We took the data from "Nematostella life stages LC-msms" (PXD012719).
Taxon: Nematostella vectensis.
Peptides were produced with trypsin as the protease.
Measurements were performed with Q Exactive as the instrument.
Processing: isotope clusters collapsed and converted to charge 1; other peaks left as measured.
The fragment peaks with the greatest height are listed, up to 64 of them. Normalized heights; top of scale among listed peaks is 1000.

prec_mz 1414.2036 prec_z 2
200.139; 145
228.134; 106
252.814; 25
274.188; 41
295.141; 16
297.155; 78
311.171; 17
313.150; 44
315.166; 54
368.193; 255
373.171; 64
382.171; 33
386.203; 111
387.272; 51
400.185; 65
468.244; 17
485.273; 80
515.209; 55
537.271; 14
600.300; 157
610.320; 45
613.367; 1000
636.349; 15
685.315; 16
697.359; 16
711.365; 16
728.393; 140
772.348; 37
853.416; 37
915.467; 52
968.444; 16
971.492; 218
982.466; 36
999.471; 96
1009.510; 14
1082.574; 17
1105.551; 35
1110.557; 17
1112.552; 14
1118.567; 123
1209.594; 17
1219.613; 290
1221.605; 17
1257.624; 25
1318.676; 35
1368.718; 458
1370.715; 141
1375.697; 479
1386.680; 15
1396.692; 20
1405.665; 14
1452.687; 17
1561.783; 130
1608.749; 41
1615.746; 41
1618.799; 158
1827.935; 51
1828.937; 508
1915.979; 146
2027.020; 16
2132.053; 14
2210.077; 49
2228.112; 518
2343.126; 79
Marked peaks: 274.188 (y2 +VR), 387.272 (y3 +L), 613.367 (y5 +PE), 728.393 (y6 +D), 971.492 (y8 +GW), 1118.567 (y9 +F), 1219.613 (y10 +T), 1318.676 (y11 +V), 1375.697 (y12 +G), 1561.783 (y13 +W), 1618.799 (y14 +G), 1828.937 (y16 +PL), 1915.979 (y17 +S), 2228.112 (y20 +PSQ), 2343.126 (y21 +D), 1221.605 (y22^2 +V), 228.134 (b2 +[Carbamidomethyl]-GI), 315.166 (b3 +S), 386.203 (b4 +A), 485.273 (b5 +V), 600.300 (b6 +D), 697.359 (b7 +P), 999.471 (b10 +SQS), 1209.594 (b12 +PL), 711.365 (y6-NH3), 2027.020 (y18-NH3), 2210.077 (y20-H2O), 1105.551 (y20-H2O^2), 297.155 (b3-H2O), 368.193 (b4-H2O), 200.139 (a2), 295.141 (internal-PSQ-H2O), 313.150 (internal-PSQ), 373.171 (internal-SAVD), 400.185 (internal-PSQS), 610.320 (internal-PSQSPL)
Proposed peptide: [Carbamidomethyl]-GISAVDPSQSPLGWGVTFGWDPELVR
Confidence: fair